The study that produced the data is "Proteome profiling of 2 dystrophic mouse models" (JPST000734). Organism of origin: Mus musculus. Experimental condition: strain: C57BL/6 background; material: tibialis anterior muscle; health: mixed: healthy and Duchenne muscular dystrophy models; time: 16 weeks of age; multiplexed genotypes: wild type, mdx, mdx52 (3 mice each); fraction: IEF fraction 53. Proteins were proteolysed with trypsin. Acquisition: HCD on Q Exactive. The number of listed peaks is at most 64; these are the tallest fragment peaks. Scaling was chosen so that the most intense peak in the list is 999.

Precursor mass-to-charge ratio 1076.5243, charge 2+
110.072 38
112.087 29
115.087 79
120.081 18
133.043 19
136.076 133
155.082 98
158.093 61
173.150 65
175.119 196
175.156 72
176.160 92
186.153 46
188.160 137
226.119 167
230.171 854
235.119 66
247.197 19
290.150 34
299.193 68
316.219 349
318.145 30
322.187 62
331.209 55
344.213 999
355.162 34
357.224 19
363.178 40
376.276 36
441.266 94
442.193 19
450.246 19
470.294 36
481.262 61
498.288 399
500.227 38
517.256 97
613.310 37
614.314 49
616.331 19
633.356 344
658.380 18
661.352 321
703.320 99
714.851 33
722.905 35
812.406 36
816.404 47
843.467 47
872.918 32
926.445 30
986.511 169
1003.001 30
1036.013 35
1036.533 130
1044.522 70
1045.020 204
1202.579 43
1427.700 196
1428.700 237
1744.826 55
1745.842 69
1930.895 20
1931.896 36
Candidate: (tmt)-NPGYPQSEGLLGEC(cam)M(ox)VR
Match confidence: highly likely, 90%
PTMs: a TMT 6/10/11-plex tag on the N-terminus, carbamidomethylation on C14 and oxidation on M15; Molecular formula: C88[13C]4H147N24[15N]O30S2; Calculated monoisotopic mass: 2151.0292 Da; Cleavages seen: 5 of 16; From protein: Endophilin-A2 (Sh3gl1, Q62419); Residues: 83-99; Taxon: Mus musculus; Order not fixed by the main ion series: P5-V16
Ion assignments: 112.087 immonium R-NH3, 133.043 immonium C(cam), 136.076 immonium Y, 158.093 y1-NH3, 175.119 y1, 230.171 cleaved tag, 316.219 a1, 318.145 internal PGY, 344.213 b1, 357.224 y3-CH4SO, 441.266 b2, 442.193 internal PQSE, 470.294 a3, 481.262 b3-NH3, 498.288 b3, 517.256 y4-CH4SO, 633.356 a4, 661.352 b4, 703.320 y6-CH4SO, 816.404 y7-CH4SO, 986.511 y9-CH4SO, 1044.522 prec-CH4SO^2, 1202.579 y11-CH4SO, 1427.700 y13-CH4SO, 1428.700 y13-CH4SO isotope, 1744.826 y16-CH4SO, 1745.842 y16-CH4SO isotope